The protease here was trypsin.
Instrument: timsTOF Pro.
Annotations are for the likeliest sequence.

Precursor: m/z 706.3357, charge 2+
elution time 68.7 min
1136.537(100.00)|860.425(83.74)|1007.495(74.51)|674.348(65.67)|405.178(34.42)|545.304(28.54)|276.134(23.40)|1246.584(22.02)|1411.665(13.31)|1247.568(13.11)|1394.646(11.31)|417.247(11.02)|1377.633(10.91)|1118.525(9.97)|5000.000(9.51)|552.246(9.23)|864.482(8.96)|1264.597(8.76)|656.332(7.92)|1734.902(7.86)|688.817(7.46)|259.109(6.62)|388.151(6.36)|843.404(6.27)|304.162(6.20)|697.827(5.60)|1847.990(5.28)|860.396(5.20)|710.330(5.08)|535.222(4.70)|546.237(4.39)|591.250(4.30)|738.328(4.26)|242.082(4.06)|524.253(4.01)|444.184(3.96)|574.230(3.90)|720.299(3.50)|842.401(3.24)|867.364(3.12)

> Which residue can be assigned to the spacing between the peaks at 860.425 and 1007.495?
A difference of 147.070 is observed; it matches phenylalanine (F), residue mass 147.068.

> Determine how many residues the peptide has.
It contains 10 residues.

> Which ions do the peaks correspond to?
y2 +ER (304.162), y3 +L (417.247), y4 +Q (545.304), y5 +E (674.348), y6 +W (860.425), y7 +F (1007.495), y8 +E (1136.537), y9 +Q (1264.597), b2 +FQ (276.134), b3 +E (405.178), b4 +F (552.246), b5 +W (738.328), b6 +E (867.364), y5-18 (656.332), y6-17 (843.404), y8-18 (1118.525), y9-18 (1246.584), y9-17 (1247.568), b2-17 (259.109), b3-17 (388.151), b4-17 (535.222), a4 (524.253), a5 (710.330), precursor-17^2 (697.827), precursor (1411.665)

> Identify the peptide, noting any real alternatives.
FQEFWEQLER (0.99)

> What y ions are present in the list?
y2, y3, y4, y5, y6, y7, y8 and y9.

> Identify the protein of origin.
Eukaryotic translation initiation factor 3 subunit K (BJG266_LOCUS34805, A0A815H7C5, Adineta steineri), residues 120 to 129; number of other genes with the same peptide: 2.

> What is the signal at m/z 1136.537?
m/z 1136.537 is assigned as y8, that is, the last 8 residues (EFWEQLER), charge 1+.

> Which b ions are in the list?
b2, b3, b4, b5 and b6.